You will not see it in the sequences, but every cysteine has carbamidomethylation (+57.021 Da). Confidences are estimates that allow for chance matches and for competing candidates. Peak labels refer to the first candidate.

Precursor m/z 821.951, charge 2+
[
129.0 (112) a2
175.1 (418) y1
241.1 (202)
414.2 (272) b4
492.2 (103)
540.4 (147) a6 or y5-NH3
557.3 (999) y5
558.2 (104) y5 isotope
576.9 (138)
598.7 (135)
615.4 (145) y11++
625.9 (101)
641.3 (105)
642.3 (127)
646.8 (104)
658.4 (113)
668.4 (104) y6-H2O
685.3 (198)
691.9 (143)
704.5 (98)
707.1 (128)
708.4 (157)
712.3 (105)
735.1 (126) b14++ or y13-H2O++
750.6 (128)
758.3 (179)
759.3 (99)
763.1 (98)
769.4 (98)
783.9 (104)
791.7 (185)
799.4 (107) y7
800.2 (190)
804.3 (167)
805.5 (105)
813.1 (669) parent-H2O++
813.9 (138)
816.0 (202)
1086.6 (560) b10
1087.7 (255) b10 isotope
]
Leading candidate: GVTRPGLYLEGPVER
P(correct): 90%
Matched intensity: 52%
Backbone bonds with an ion: 4 of 14
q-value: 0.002
Order not fixed by the main ion series: G1-R4, P5-Y8, L9-E10, G11-E14

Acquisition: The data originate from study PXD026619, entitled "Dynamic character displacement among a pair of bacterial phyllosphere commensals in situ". The study covers Rhizobium sp. Leaf68 and Sphingomonas sp. Leaf257. Cell pellets lysed in urea with sonication, reduced, alkylated, trypsin digested, C18 desalted; analysed by nanoUPLC on Orbitrap Fusion Tribrid, 3% ACN/0.1% FA resolubilization. The proteins were cleaved with trypsin. Instrument: Orbitrap Fusion (fragmentation by HCD). Fragments were measured at unit resolution, so match them within 0.5 m/z.